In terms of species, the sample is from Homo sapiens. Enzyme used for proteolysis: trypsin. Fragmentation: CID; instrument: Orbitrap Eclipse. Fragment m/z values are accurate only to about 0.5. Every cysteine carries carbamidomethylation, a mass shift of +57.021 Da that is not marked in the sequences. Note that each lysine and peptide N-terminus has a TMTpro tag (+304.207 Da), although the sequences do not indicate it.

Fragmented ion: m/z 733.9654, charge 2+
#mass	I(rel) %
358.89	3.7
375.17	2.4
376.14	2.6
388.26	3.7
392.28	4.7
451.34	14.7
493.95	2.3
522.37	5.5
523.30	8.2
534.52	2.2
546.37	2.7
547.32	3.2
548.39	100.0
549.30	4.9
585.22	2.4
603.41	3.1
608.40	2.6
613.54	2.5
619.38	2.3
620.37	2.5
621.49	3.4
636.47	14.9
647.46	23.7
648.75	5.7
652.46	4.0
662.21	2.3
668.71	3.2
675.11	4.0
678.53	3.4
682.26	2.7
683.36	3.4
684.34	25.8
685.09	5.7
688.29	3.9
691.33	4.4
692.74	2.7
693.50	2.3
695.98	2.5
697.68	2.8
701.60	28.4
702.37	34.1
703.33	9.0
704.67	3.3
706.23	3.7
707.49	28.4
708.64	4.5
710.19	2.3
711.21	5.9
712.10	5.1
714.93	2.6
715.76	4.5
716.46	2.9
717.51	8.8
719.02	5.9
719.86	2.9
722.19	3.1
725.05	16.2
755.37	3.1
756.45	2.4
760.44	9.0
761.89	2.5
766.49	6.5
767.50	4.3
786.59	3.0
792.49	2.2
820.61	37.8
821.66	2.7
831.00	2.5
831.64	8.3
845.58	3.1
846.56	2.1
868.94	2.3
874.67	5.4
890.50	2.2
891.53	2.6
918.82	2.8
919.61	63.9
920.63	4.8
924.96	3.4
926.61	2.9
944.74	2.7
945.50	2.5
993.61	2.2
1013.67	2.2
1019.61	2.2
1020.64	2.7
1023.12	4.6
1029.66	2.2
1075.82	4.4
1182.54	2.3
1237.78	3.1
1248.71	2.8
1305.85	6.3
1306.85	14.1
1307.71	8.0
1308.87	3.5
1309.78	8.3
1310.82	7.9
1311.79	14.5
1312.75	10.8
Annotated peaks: 451.34: y1; 548.39: y2; 647.46: y3; 760.44: y4; 831.64: y5; 944.74: y6; 392.28: b1; 523.30: b2; 636.47: b3; 707.49: b4; 820.61: b5; 919.61: b6; 608.40: a3; 725.05: precursor-H2O++; 549.30: y2 M+1; 708.64: b4 M+1; 821.66: b5 M+1; 920.63: b6 M+1
Proposed peptide: SMLAIVPK
Confidence: 99%
PTMs: only the fixed ones; Elemental formula: C55[13C]14H121N11[15N]4O16S; Matched intensity: 47%; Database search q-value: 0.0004; Species: Homo sapiens; Residues whose order the peaks leave open: none